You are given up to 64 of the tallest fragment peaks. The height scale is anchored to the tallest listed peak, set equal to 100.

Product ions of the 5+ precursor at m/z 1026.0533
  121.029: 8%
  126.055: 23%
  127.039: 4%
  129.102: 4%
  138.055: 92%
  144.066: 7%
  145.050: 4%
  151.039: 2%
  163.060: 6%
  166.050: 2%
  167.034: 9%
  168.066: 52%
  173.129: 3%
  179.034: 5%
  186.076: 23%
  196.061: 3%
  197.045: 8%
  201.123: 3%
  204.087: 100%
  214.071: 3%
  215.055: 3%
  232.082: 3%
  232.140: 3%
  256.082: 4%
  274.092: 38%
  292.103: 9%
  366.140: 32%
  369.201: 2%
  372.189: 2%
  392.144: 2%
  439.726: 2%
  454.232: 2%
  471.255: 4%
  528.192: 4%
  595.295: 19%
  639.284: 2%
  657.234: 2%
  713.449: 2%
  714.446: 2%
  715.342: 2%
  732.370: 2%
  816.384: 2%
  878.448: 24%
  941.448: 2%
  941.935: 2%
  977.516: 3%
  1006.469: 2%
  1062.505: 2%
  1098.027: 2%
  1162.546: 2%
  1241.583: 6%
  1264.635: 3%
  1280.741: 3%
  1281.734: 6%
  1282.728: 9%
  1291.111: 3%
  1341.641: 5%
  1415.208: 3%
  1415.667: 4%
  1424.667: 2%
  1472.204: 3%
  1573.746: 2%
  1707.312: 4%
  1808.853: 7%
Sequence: SLGNVNFTVSAEALESQELC(+57.02)GTEVPSVPEHGR, glycosylated (about 1712 Da of glycan, composition uncertain), taking the precursor as the M+1 isotope peak (confidence 90%)
Observed mass: 5125.230 Da
Assignments:
| m/z | ion |
|---|---|
| 232.140 | y2 |
| 369.201 | y3 |
| 595.295 | y5 |
| 878.448 | y8 |
| 439.726 | y8(2+) |
| 977.516 | y9 |
| 1264.635 | y12 |
| 1424.667 | y13 |
| 941.448 | y17(2+) |
| 1062.505 | y19(2+) |
| 1098.027 | y20(2+) |
| 1162.546 | y21(2+) |
| 1241.583 | y23(2+) |
| 1291.111 | y24(2+) |
| 1341.641 | y25(2+) |
| 1472.204 | y27(2+) |
| 201.123 | b2 |
| 372.189 | b4 |
| 471.255 | b5 |
| 732.370 | b7 |
| 454.232 | b5-17 |
| 715.342 | b7-17 |
| 816.384 | b8-17 |
| 173.129 | a2 |
| 138.055 | oxonium HexNAc fragment |
| 144.066 | oxonium HexNAc fragment |
| 168.066 | oxonium HexNAc-2H2O |
| 186.076 | oxonium HexNAc-H2O |
| 204.087 | oxonium HexNAc |
| 366.140 | oxonium HexHexNAc |
| 528.192 | oxonium Hex2HexNAc |
| 1707.312 | Y0(2+) |
| 1808.853 | Y1(2+) |

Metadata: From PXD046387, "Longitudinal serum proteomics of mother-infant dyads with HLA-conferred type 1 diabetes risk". Species: Homo sapiens. Sample details: material: serum; clinical group: HLA-conferred type 1 diabetes risk. Proteins were proteolysed with trypsin. Spectra from Q Exactive HF, fragmentation method HCD.